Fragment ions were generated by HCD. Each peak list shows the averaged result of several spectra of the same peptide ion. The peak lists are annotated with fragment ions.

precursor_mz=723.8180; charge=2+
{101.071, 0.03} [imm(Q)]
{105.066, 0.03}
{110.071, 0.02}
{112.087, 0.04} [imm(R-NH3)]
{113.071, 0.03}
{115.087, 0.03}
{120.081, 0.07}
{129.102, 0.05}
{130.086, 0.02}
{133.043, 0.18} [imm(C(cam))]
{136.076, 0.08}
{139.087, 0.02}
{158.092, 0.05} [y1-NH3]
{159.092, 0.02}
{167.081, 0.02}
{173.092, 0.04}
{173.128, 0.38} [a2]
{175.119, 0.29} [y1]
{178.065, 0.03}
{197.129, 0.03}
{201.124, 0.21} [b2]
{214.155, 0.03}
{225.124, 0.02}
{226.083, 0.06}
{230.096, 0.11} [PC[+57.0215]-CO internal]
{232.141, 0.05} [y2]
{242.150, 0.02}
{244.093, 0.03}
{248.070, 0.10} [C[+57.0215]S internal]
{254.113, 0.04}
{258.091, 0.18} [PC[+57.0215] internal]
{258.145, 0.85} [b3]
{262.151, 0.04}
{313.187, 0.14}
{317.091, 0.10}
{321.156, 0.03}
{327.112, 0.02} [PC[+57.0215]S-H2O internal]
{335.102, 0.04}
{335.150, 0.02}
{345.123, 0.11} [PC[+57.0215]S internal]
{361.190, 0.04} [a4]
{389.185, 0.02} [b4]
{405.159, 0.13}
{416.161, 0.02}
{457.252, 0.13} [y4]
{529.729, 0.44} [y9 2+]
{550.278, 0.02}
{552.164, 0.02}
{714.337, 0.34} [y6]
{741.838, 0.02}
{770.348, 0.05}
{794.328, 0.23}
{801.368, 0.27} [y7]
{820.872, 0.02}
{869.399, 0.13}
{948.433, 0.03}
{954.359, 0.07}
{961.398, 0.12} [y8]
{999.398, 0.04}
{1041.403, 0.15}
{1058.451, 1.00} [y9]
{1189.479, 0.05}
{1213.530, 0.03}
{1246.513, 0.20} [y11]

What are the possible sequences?
TVGMPC[+57.0215]SPC[+57.0215]PQGR
Confidence: firm, 99%

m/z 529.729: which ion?
Peak m/z 529.729 -> y9 2+: the last 9 residues (PCSPCPQGR), charge 2+.

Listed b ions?
b2, b3 and b4.

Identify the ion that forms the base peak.
Assignment for m/z 1058.451: y9, i.e. the last 9 residues (PCSPCPQGR), charge 1+.

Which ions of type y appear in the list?
y1, y2, y4, y6, y7, y8, y9 and y11.